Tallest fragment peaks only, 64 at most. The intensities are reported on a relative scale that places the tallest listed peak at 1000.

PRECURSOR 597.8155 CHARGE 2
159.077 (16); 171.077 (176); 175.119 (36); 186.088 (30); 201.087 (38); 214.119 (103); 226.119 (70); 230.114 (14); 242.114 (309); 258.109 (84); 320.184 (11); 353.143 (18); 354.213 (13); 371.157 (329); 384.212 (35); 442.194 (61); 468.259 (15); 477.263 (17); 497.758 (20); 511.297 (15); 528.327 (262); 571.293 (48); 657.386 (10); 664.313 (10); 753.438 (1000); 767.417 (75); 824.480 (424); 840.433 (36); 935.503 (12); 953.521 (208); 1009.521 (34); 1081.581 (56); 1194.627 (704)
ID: [Acetyl]-AGAEAPQPQKR - 0.99
Chemical formula: C50H83N17O17
Species: Mus musculus
Observed mass: 1193.616 Da
Order not fixed by the main ion series: P6-Q7, P8-K10
Interpreted peaks:
159.077 (16) "?"; 171.077 (176) "b2+"; 175.119 (36) "y1+"; 186.088 (30) "?"; 201.087 (38) "int. AE"; 214.119 (103) "a3+"; 226.119 (70) "int. PQ"; 230.114 (14) "?"; 242.114 (309) "b3+"; 258.109 (84) "int. GAE"; 320.184 (11) "y5-NH3++"; 353.143 (18) "b4-H2O+"; 354.213 (13) "int. PQK"; 371.157 (329) "b4+"; 384.212 (35) "?"; 442.194 (61) "b5+"; 468.259 (15) "y8-H2O++"; 477.263 (17) "y8++"; 497.758 (20) "?"; 511.297 (15) "y4-NH3+"; 528.327 (262) "y4+"; 571.293 (48) "?"; 657.386 (10) "?"; 664.313 (10) "?"; 753.438 (1000) "y6+"; 767.417 (75) "?"; 824.480 (424) "y7+"; 840.433 (36) "?"; 935.503 (12) "y8-H2O+"; 953.521 (208) "y8+"; 1009.521 (34) "?"; 1081.581 (56) "y10+"; 1194.627 (704) "precursor+"

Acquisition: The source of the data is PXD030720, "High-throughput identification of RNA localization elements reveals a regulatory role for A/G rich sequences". The sample was obtained from Mus musculus. Sample details: material: RNA pull-down eluate from differentiated neuronal cell lysate; extract: desthiobiotinylated RNA affinity purification. Proteolysis: trypsin. Run on Q Exactive HF. The peak lists were processed by MaxQuant, which moves fragments of known charge to their 1+ m/z.